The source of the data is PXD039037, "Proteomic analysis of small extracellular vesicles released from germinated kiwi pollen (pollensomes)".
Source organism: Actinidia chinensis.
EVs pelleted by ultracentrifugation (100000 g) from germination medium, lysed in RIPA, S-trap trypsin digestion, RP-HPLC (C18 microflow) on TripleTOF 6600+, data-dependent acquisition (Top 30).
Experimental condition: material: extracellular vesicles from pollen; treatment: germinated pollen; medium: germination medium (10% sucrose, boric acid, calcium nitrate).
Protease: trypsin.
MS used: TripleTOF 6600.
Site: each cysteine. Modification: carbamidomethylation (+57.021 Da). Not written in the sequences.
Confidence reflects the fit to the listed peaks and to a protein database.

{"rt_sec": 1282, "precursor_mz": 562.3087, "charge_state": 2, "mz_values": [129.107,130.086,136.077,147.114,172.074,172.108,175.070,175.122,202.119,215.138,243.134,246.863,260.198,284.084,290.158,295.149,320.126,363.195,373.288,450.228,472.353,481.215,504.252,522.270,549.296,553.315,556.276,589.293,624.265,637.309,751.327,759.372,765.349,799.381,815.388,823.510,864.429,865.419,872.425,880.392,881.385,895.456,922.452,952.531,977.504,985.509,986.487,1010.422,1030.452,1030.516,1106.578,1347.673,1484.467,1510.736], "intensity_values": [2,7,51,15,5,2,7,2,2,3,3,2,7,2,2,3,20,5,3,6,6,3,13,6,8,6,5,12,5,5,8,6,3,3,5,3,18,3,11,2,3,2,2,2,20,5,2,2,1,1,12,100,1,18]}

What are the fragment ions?
147.114 [y1 +K], 260.198 [y2 +I], 373.288 [y3 +I], 472.353 [y4 +V], 823.510 [y7 +DHV], 952.531 [y8 +E], 172.074 [b2 +GN], 751.327 [b7], 864.429 [b8 +I], 977.504 [b9 +I], 130.086 [y1-NH3], 284.084 [b3-NH3], 553.315 [prec-H2O²⁺]

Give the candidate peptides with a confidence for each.
GNEDHVVIIK, 0.99

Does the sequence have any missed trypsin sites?
Missed cleavages: none.

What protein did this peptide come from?
14-3-3-like protein (CEY00_Acc02249, A0A2R6RYF6), residues 79 to 88.